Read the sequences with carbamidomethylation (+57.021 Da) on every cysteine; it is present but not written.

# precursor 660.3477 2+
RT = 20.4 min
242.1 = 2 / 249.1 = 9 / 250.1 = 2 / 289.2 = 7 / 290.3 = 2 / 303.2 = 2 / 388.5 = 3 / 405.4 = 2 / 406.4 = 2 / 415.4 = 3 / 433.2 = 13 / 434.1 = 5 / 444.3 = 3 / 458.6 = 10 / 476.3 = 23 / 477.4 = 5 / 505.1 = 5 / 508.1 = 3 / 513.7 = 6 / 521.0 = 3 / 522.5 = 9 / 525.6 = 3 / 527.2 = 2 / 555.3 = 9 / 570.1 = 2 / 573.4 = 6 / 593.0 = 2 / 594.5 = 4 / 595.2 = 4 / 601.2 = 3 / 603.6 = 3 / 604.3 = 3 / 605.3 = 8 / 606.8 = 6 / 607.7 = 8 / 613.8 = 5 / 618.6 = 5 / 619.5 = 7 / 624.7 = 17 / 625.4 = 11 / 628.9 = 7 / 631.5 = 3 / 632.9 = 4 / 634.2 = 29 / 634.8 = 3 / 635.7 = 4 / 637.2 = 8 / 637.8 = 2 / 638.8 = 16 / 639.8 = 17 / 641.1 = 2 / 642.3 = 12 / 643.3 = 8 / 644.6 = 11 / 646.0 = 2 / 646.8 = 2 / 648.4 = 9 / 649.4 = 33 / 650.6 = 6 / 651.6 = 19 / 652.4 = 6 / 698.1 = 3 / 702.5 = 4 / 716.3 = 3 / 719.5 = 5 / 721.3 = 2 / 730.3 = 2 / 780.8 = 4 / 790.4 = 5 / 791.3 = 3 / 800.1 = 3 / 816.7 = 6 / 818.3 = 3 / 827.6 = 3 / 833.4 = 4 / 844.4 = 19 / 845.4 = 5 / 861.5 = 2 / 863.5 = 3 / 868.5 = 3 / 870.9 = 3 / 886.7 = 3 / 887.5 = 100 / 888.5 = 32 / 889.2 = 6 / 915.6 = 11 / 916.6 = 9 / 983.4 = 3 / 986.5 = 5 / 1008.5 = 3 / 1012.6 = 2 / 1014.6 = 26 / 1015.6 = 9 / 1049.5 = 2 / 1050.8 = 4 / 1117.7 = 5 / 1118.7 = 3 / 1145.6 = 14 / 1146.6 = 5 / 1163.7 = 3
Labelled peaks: 249.1 a2; 433.2 b3; 434.1 b3 13C; 476.3 y4; 477.4 y4 13C; 522.5 y9 2+; 605.3 y5; 651.6 prec-H2O 2+; 790.4 y7; 791.3 y7 13C; 844.4 b7; 845.4 b7 13C; 887.5 y8; 888.5 y8 13C; 915.6 b8; 1014.6 b9; 1015.6 b9 13C; 1145.6 b10; 1146.6 b10 13C
Candidate sequences:
  LYRPANEAVMR - 99%
Modified residues: none
Monoisotopic mass: 1318.6816 Da
Mass error: -0.6 ppm
Intensity explained: 42%
Bonds covered: 8 of 10

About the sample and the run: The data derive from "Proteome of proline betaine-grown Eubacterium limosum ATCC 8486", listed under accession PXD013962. Taxonomy: Eubacterium limosum. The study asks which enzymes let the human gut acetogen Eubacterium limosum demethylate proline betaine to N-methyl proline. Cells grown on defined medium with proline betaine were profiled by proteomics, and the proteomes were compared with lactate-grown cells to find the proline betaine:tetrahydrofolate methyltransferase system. The sample: strain: ATCC 8486; material: cells; medium: defined medium with 50 mM proline betaine; treatment: growth substrate proline betaine. Digestion protease: trypsin. Acquired on Orbitrap Fusion. Low-resolution MS/MS; allow 0.5 m/z on fragment masses.